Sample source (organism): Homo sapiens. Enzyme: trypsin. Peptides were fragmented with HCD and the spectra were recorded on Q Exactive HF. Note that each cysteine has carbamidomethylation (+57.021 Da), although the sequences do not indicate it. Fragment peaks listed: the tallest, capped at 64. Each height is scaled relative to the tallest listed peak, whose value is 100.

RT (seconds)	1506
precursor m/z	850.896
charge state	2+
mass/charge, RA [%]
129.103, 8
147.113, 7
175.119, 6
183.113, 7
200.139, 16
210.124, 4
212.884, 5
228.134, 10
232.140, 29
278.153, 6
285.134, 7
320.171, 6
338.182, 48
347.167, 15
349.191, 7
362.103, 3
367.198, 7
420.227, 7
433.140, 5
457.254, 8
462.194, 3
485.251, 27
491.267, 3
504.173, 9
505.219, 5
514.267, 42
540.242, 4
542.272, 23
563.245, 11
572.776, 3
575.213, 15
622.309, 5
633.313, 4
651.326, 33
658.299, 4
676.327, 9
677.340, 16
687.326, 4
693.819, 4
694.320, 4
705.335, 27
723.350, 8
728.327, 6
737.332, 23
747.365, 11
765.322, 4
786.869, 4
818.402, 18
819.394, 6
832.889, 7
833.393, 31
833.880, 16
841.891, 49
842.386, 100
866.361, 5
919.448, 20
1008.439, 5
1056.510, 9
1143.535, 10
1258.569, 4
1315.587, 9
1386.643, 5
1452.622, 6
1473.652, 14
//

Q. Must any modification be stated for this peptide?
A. Modifications to report: none.

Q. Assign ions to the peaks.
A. {"175.119": "y1", "232.140": "y2", "347.167": "y3", "462.194": "y4", "563.245": "y5", "676.327": "y6", "747.365": "y7", "818.402": "y8", "919.448": "y9", "1056.510": "y10", "1143.535": "y11", "1258.569": "y12", "1315.587": "y13", "658.299": "y13²⁺", "693.819": "y14²⁺", "1473.652": "y15", "737.332": "y15²⁺", "786.869": "y16²⁺", "228.134": "b2", "728.327": "y15-H2O²⁺", "210.124": "b2-H2O", "540.242": "b6-H2O", "765.322": "b8-NH3", "866.361": "b9-NH3", "1008.439": "b11-NH3", "1452.622": "b15-NH3", "200.139": "a2", "841.891": "parent-H2O²⁺", "842.386": "parent-NH3²⁺", "694.320": "y14²⁺ 13C"}

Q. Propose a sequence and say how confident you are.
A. {"QVSAGDSHTAALTDDGR": "99%"}

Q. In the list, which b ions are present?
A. b2.

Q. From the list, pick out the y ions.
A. y1, y2, y3, y4, y5, y6, y7, y8, y9, y10, y11, y12, y13, y14, y15 and y16.

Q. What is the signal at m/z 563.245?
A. The ion y5 gives the peak at m/z 563.245; it corresponds to the last 5 residues (TDDGR), charge 1+.

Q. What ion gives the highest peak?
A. mz=842.386; ion=parent-NH3²⁺; description=the whole peptide after loss of ammonia